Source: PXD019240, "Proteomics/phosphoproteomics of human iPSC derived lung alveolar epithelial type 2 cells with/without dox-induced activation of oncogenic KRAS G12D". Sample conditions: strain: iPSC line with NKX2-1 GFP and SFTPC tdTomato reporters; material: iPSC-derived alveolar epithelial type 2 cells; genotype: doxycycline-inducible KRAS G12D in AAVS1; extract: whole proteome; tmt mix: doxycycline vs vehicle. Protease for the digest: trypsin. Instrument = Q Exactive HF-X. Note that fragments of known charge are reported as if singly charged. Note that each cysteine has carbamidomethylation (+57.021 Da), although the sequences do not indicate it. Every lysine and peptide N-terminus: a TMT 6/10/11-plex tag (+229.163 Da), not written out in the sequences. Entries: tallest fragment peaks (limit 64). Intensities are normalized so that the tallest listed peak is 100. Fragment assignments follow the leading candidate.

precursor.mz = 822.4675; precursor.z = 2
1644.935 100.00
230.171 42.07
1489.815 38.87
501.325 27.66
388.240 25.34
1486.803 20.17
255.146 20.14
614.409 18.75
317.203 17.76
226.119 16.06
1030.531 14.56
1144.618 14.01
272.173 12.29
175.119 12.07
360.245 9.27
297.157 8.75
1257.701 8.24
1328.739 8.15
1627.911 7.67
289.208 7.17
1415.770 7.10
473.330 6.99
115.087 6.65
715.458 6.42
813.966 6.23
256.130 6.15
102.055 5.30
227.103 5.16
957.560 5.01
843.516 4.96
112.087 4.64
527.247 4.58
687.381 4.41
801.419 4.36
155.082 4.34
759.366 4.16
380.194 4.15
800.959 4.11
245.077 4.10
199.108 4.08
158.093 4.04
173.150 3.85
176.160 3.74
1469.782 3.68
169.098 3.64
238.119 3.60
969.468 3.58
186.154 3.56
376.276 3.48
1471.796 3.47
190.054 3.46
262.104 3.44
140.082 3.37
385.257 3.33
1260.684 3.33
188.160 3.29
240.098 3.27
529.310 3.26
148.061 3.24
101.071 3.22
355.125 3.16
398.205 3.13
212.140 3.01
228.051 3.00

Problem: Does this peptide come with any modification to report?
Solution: Modifications to report: none.

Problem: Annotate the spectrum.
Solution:
ion	m/z
y(1)	175.119
y(2)	272.173
y(3)	385.257
y(5)	529.310
y(7)	687.381
y(8)	801.419
y(10)	1030.531
b(1)	317.203
b(2)	388.240
b(3)	501.325
b(4)	614.409
b(5)	715.458
b(6)	843.516
b(7)	957.560
y(1)-NH3	158.093
y(2)-NH3	255.146
a(1)	289.208
a(2)	360.245
a(3)	473.330
immonium Q	101.071
immonium R-NH3	112.087
tag ion	230.171

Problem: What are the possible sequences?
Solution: SALLTQNGTGSLPR
Est. probability: 0.99

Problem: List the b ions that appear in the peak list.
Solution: b1, b2, b3, b4, b5, b6 and b7.